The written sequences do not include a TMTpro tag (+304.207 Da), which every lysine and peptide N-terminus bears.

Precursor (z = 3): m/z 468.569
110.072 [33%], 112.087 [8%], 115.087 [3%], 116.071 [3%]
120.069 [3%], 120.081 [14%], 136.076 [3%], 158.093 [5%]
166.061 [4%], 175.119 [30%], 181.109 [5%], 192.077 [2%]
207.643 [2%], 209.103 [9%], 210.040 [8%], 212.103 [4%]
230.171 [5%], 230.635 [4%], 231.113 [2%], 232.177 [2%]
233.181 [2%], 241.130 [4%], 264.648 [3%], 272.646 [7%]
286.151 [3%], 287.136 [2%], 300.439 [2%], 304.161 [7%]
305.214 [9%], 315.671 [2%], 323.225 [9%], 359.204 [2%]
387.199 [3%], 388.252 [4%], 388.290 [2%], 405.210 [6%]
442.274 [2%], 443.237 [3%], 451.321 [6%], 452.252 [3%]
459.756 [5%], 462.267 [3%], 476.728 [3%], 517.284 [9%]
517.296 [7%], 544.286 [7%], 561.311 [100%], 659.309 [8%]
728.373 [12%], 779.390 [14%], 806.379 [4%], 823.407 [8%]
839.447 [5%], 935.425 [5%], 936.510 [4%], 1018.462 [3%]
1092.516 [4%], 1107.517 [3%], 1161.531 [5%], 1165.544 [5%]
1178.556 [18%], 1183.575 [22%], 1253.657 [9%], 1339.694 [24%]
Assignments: 175.119 y(1), 304.161 y(2), 230.635 y(3) 2+, 561.311 y(4), 823.407 y(6), 476.728 y(7) 2+, 452.252 b(1), 158.093 y(1)-NH3, 286.151 y(2)-H2O, 287.136 y(2)-NH3, 443.237 y(3)-NH3, 544.286 y(4)-NH3, 272.646 y(4)-NH3 2+, 659.309 y(5)-NH3, 806.379 y(6)-NH3, 935.425 y(7)-NH3, 517.296 b(2)-CH4SO, 779.390 b(4)-CH4SO, 387.199 TRE internal, 112.087 immonium R-NH3, 120.081 immonium F, 305.214 tag ion
Ranked matches:
#1 M(+15.99)EFDTRER: firm, 99%
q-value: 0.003
Taxon: Homo sapiens

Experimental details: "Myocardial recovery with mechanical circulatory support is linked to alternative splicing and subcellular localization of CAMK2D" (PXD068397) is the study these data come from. The material is from Homo sapiens. Protein cleavage by trypsin. The instrument in this experiment was Q Exactive HF-X. Processing: isotope clusters collapsed and converted to charge 1; other peaks left as measured.